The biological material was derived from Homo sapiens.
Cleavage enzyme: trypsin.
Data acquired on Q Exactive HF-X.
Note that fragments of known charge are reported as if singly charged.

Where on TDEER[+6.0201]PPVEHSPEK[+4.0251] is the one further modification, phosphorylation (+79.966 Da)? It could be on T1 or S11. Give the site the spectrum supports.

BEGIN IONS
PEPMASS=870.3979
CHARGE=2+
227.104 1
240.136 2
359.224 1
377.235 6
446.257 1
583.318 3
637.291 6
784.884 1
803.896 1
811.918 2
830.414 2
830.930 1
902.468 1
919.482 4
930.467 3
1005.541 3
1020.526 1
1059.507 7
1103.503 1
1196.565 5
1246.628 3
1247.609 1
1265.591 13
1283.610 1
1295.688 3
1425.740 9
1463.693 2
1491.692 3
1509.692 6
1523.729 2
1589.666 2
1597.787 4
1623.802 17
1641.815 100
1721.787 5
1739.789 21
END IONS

Assigned site S11: TDEER[+6.0201]PPVEHS[+79.9663]PEK[+4.0251]. Looking at b5 at 637.291, b9 at 1059.507 and b10 at 1196.565, the match is with S11, not with T1.

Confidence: near certain
Marked peaks:
- y3, 377.235
- y9, 1103.503
- y12, 1523.729
- b5, 637.291
- b8, 930.467
- b9, 1059.507
- b10, 1196.565
- b13, 1589.666
- y3-H2O, 359.224
- y4-H3PO4, 446.257
- y5-H3PO4, 583.318
- y9-H3PO4, 1005.541
- y10-H2O, 1247.609
- y12-H3PO4, 1425.740
- b11-H3PO4, 1265.591
- b13-H3PO4, 1491.692
- a8, 902.468
- parent, 1739.789